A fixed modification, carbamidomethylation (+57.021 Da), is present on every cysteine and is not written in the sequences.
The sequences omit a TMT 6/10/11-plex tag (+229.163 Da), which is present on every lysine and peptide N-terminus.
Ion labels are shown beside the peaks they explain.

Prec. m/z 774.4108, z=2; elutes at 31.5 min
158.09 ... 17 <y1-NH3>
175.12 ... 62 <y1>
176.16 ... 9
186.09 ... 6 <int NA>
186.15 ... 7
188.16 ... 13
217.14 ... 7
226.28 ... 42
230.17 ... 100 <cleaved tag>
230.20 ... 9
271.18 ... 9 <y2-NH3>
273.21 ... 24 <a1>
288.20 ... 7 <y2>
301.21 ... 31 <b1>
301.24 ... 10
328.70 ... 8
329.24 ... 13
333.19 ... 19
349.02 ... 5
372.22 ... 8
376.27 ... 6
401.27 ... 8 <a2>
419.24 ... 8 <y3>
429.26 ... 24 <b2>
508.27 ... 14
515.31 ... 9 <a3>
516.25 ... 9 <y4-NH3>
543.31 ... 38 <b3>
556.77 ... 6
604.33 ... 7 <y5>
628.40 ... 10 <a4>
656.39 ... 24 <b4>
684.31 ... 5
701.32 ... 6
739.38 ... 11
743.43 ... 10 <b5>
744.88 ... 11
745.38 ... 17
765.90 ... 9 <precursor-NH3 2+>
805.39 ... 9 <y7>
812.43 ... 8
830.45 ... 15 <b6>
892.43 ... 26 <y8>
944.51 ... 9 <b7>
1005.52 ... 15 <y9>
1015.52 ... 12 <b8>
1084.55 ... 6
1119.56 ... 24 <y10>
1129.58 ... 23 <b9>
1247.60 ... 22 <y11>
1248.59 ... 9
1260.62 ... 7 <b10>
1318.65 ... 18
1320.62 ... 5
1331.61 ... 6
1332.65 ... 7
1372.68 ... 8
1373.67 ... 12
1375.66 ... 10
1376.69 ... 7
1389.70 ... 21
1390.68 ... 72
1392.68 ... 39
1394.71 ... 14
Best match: AQNISSNANMLR (confident)
Mods: only the fixed ones; Formula: C60[13C]4H111N20[15N]O21S; Explained intensity: 55%; Cleavages seen: 11 of 11; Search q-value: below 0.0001; Protein: Cytoskeleton-associated protein 5 (CKAP5, Q14008); Organism: Homo sapiens; Measured neutral mass: 1546.807 Da

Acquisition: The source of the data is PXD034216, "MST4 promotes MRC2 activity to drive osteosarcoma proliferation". Sample: Homo sapiens. Recorded for this sample: strain: SaOS-2; material: osteosarcoma cells; tmt mix: MST4 overexpression and empty vector control, three replicates each. Protease for the digest: trypsin. Setup: Orbitrap Fusion, HCD.